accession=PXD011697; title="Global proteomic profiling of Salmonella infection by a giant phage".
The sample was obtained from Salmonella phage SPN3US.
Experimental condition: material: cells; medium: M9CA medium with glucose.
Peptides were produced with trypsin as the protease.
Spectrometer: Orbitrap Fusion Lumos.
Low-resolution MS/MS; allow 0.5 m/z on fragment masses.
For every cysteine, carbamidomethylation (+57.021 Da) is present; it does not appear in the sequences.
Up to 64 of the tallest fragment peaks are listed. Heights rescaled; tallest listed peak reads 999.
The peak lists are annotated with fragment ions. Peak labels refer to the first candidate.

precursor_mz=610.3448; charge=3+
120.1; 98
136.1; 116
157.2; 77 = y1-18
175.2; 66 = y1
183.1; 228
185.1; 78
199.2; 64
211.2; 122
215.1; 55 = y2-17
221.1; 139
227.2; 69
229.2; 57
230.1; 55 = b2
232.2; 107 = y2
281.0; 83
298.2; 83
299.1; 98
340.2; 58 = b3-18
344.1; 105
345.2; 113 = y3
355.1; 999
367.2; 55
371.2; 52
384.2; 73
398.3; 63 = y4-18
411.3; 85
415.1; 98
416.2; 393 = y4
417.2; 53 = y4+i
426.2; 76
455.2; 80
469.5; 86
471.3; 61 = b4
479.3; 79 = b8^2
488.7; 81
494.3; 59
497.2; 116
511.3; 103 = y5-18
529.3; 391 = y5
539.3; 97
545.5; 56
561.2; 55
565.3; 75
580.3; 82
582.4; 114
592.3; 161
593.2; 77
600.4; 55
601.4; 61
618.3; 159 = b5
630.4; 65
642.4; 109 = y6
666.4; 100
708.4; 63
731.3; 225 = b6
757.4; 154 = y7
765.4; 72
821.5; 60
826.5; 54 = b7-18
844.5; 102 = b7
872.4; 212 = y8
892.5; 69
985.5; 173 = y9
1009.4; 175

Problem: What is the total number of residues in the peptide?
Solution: It contains 16 residues.

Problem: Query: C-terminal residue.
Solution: Arginine [R].

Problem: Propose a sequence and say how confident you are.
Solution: TQQLM[+15.9949]LLLDDLIALGR [99%]

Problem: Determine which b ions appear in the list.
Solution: b2, b4, b5, b6, b7 and b8.

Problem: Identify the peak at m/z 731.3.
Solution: m/z 731.3, ion b6, the first 6 residues (TQQLML), charge 1+.

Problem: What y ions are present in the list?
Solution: y1, y2, y3, y4, y5, y6, y7, y8 and y9.

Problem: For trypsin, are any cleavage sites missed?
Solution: No.